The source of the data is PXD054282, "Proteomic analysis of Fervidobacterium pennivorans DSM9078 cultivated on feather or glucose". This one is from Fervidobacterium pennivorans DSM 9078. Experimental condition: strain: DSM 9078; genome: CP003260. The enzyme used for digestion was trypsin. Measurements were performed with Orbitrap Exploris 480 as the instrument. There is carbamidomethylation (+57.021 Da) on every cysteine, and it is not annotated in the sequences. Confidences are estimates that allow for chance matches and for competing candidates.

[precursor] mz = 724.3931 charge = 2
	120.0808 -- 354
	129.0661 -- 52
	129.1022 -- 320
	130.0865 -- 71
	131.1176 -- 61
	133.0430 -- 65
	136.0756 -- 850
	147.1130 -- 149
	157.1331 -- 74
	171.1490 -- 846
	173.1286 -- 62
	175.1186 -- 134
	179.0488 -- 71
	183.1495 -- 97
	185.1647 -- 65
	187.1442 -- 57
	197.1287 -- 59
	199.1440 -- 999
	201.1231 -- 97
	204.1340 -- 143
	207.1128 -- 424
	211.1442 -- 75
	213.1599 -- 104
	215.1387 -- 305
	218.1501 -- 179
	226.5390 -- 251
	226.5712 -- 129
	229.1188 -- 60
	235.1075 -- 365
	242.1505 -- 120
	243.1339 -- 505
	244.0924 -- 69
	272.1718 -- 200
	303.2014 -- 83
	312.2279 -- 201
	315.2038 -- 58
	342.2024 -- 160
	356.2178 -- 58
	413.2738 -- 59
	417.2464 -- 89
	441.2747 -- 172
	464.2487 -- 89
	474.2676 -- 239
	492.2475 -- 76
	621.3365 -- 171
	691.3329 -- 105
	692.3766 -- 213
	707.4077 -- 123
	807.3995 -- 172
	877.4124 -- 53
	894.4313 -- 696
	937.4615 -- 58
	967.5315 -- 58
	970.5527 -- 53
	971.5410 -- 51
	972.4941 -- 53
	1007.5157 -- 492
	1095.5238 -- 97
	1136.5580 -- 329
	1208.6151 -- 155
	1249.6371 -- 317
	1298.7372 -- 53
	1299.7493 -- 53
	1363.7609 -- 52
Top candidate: VVLEISDAFGNVGK
Probability: 0.99
Molecular formula: C65H106N16O21
Calculated mass: 1446.7718 Da
Matched intensity: 62%
Cleavages seen: 12 of 13
From protein: Metalloendopeptidase-like membrane protein (Ferpe_0361, H9UAF8)
Protein's organism: Fervidobacterium pennivorans
Measured neutral mass: 1446.772 Da
Peak assignments:
	120.0808 -- 354 <imm. F>
	129.0661 -- 52 <unassigned>
	129.1022 -- 320 <y1-H2O>
	130.0865 -- 71 <y1-NH3>
	131.1176 -- 61 <unassigned>
	133.0430 -- 65 <unassigned>
	136.0756 -- 850 <unassigned>
	147.1130 -- 149 <y1>
	157.1331 -- 74 <unassigned>
	171.1490 -- 846 <a2>
	173.1286 -- 62 <int IS-CO>
	175.1186 -- 134 <unassigned>
	179.0488 -- 71 <unassigned>
	183.1495 -- 97 <unassigned>
	185.1647 -- 65 <int VL-CO>
	187.1442 -- 57 <unassigned>
	197.1287 -- 59 <unassigned>
	199.1440 -- 999 <b2>
	201.1231 -- 97 <int IS>
	204.1340 -- 143 <y2>
	207.1128 -- 424 <unassigned>
	211.1442 -- 75 <unassigned>
	213.1599 -- 104 <int VL>
	215.1387 -- 305 <int LE-CO>
	218.1501 -- 179 <unassigned>
	226.5390 -- 251 <unassigned>
	226.5712 -- 129 <unassigned>
	229.1188 -- 60 <unassigned>
	235.1075 -- 365 <unassigned>
	242.1505 -- 120 <unassigned>
	243.1339 -- 505 <int LE>
	244.0924 -- 69 <unassigned>
	272.1718 -- 200 <unassigned>
	303.2014 -- 83 <y3>
	312.2279 -- 201 <b3>
	315.2038 -- 58 <unassigned>
	342.2024 -- 160 <int VLE>
	356.2178 -- 58 <int LEI>
	413.2738 -- 59 <a4>
	417.2464 -- 89 <y4>
	441.2747 -- 172 <b4>
	464.2487 -- 89 <unassigned>
	474.2676 -- 239 <y5>
	492.2475 -- 76 <unassigned>
	621.3365 -- 171 <y6>
	691.3329 -- 105 <unassigned>
	692.3766 -- 213 <y7>
	707.4077 -- 123 <unassigned>
	807.3995 -- 172 <y8>
	877.4124 -- 53 <y9-NH3>
	894.4313 -- 696 <y9>
	937.4615 -- 58 <unassigned>
	967.5315 -- 58 <unassigned>
	970.5527 -- 53 <unassigned>
	971.5410 -- 51 <unassigned>
	972.4941 -- 53 <unassigned>
	1007.5157 -- 492 <y10>
	1095.5238 -- 97 <unassigned>
	1136.5580 -- 329 <y11>
	1208.6151 -- 155 <unassigned>
	1249.6371 -- 317 <y12>
	1298.7372 -- 53 <unassigned>
	1299.7493 -- 53 <unassigned>
	1363.7609 -- 52 <unassigned>